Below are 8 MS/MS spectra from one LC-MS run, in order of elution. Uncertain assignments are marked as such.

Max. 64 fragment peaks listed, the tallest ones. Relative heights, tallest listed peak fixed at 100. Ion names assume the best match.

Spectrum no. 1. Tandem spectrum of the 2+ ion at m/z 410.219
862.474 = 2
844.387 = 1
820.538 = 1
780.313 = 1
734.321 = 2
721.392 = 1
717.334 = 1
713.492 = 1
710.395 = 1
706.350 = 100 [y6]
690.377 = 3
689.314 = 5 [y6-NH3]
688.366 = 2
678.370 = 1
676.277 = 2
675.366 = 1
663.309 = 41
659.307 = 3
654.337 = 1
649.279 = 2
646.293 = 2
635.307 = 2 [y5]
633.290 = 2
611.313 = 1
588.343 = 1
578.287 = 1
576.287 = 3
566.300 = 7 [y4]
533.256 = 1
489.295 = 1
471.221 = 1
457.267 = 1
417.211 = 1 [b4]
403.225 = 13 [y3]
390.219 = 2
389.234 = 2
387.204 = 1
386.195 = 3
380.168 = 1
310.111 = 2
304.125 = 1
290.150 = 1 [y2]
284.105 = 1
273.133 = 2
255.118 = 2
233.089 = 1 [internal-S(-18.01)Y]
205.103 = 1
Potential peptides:
  LAS(-18.01)YLDR - highly likely, 90%
Calculated mass: 818.4287 Da | Source protein: Keratin, type I cytoskeletal 18 (KRT18, P05783) | Protein positions: 91-97 | Observed mass: 818.423 Da | Order not shown by the fragments: D6-R7

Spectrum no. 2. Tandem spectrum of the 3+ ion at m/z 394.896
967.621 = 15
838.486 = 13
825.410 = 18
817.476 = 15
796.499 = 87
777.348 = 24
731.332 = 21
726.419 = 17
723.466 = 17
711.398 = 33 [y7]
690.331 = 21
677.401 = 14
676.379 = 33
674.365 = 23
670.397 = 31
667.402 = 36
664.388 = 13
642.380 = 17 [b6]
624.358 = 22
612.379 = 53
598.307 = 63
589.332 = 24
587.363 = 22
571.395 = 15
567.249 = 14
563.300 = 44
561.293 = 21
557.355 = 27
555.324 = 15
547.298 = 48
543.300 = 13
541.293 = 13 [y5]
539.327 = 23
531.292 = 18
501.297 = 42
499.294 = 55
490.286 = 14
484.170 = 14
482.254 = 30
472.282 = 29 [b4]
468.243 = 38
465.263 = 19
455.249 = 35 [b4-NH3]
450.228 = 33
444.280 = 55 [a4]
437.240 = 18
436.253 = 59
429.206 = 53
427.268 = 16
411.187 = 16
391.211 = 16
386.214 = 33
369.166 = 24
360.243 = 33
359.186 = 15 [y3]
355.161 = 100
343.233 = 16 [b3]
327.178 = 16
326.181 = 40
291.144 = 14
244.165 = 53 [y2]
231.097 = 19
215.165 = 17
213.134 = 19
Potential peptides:
  KLTELGT(-18.01)VDPK - less likely, 35%
  KLTELGTVD(-18.01)PK - less likely, 5%
  something unlisted - about even, 60%
Observed mass: 1181.666 Da

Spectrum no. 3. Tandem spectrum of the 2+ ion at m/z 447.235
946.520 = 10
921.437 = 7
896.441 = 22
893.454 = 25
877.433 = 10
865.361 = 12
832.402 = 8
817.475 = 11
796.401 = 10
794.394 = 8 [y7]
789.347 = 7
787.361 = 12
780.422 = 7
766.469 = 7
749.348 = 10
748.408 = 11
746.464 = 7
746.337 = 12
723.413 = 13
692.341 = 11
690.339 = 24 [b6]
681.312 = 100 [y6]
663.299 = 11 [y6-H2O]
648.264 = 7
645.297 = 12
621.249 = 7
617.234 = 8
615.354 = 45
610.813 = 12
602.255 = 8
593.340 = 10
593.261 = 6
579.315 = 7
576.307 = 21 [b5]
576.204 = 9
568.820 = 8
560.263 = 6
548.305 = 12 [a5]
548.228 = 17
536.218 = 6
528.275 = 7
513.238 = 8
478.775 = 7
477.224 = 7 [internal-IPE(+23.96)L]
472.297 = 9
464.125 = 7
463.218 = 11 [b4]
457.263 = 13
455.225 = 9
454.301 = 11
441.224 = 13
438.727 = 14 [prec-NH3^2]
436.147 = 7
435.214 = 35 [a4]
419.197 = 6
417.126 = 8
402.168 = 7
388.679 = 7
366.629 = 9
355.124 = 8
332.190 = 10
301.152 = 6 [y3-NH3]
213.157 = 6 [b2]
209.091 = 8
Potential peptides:
  VIPELNGK with an aluminium ion in place of three protons (+23.958 Da) (unlocalised) - highly likely, 90%
Source protein: Glyceraldehyde-3-phosphate dehydrogenase (GAPDH, P04406) | Protein positions: 220-227 | Observed mass: 892.455 Da

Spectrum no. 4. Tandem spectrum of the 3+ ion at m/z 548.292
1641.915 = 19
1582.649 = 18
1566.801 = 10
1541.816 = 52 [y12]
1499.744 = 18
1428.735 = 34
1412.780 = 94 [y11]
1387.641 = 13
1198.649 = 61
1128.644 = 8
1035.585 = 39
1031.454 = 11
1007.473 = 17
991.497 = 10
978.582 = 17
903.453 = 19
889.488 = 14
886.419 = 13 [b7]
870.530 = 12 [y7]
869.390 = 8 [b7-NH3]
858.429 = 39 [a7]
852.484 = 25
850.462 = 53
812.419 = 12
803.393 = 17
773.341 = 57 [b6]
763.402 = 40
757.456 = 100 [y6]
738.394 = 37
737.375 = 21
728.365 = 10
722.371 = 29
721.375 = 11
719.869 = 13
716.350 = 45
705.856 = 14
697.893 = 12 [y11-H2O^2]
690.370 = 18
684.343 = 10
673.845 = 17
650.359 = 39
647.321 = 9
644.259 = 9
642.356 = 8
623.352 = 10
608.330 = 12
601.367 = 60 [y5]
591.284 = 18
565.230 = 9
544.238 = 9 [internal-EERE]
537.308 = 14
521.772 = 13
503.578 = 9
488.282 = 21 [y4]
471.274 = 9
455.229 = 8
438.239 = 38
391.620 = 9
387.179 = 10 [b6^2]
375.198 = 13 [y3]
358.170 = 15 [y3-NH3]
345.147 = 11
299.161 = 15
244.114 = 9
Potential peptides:
  TEEREQIK(+27.99)LLNNK - highly likely, 90%
Calculated mass: 1641.8686 Da | Source protein: Keratin, type II cytoskeletal 4 (KRT4, P19013) | Protein positions: 135-147 | Observed mass: 1641.854 Da | Order not shown by the fragments: E3-Q6, N11-K13

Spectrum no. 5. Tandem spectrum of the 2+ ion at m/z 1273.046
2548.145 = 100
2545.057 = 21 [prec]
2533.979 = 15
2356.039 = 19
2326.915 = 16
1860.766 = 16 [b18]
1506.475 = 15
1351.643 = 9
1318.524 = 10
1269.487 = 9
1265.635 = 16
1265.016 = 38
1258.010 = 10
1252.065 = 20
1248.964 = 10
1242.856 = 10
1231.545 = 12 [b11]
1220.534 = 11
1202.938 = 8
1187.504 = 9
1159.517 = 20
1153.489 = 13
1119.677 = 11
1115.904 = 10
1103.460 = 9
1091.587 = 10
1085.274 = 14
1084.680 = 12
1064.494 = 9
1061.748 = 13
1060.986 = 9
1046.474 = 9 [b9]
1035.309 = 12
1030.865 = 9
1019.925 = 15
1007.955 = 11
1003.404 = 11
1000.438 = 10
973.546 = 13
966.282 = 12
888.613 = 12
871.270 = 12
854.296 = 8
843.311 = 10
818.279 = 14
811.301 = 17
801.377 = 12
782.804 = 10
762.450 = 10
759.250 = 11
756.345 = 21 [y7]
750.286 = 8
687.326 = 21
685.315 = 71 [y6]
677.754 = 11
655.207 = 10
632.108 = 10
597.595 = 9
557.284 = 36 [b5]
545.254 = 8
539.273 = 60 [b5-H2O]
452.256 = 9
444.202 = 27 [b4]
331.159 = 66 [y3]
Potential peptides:
  DNLTLW(+15.99)TADNAGEEGGEAPQEPQS - less likely, 35%
  something unlisted - more likely than not, 65%
Observed mass: 2544.077 Da

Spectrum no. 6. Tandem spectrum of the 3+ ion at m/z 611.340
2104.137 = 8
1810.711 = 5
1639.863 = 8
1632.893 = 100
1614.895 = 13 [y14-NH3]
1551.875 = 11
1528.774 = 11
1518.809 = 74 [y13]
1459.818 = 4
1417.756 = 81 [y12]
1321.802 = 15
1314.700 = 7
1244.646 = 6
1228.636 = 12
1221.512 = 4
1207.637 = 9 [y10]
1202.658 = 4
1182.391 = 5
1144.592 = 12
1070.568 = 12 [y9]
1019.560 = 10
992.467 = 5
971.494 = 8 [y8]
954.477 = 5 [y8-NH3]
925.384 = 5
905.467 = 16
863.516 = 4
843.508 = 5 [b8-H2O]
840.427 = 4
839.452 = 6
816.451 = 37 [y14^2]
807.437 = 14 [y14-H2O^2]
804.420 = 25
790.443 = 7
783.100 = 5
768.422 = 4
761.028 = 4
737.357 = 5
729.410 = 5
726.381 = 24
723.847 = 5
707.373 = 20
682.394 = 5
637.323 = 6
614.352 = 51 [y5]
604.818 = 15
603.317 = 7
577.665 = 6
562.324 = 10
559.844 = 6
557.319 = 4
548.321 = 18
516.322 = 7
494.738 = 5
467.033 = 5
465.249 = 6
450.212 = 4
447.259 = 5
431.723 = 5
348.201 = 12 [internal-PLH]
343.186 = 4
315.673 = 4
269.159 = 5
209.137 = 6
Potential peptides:
  SLLTPLHVEIDPEIQK - highly likely, 85%
  something unlisted - less likely, 15%
Calculated mass: 1831.0091 Da | Source protein: Keratin, type II cytoskeletal 4 (KRT4, P19013) | Protein positions: 117-132 | Observed mass: 1830.998 Da | Order not shown by the fragments: S1-L2, P5-L6, E9-D11, P12-K16

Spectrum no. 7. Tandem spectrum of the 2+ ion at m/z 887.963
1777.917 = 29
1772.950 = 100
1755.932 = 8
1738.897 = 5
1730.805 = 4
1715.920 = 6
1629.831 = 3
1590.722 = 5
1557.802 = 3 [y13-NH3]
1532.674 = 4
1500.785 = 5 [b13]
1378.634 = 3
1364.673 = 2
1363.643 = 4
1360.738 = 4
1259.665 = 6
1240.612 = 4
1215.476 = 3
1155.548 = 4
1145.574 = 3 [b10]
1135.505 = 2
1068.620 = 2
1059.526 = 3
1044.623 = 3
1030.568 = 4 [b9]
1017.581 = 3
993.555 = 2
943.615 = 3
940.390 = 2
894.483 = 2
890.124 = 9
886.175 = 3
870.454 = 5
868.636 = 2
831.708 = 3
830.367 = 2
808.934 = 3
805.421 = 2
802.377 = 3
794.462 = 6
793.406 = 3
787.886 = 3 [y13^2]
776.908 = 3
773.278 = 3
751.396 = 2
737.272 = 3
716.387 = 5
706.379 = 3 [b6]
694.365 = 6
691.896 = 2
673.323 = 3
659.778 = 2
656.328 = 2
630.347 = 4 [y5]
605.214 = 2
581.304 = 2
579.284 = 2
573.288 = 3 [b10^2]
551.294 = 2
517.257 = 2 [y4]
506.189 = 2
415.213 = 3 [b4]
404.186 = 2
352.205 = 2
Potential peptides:
  SIVDYKPNLDLLEQQ - about even, 60%
  something unlisted - about even, 40%
Observed mass: 1773.911 Da

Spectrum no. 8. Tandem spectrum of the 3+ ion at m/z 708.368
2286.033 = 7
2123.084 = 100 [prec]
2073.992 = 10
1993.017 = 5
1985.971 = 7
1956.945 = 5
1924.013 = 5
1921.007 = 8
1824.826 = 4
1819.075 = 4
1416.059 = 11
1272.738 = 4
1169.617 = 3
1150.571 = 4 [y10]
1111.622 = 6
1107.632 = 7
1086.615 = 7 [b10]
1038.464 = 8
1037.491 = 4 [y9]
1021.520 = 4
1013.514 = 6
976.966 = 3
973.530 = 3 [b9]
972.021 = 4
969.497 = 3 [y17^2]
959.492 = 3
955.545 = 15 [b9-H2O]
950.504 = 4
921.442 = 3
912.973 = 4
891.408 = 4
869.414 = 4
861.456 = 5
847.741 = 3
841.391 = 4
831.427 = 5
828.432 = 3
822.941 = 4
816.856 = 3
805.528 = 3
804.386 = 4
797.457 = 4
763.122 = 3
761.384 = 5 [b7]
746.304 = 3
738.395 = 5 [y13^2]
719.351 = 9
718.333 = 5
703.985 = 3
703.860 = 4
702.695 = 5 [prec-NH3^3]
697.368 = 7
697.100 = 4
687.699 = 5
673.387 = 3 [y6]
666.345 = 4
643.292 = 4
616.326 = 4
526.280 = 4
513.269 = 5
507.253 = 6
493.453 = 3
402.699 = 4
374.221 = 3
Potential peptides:
  GKDLSM(+15.99)IVLLPNEIDGLQK + an aluminium ion in place of three protons (+23.958 Da) (site open) - less likely, 30%
  something unlisted - more likely than not, 70%
Observed mass: 2122.082 Da

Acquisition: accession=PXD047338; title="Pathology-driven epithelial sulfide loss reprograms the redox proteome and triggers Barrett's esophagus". The sample was taken from Homo sapiens. The study examines protein persulfidation and total proteome changes in esophageal epithelium across healthy squamous, reflux-exposed (GERD) and metaplastic (Barrett's esophagus) tissue from patients. Experimental models altering hydrogen sulfide levels are also used. Sample conditions: material: esophageal biopsy. The protease here was trypsin. The peptides were measured on timsTOF Pro 2.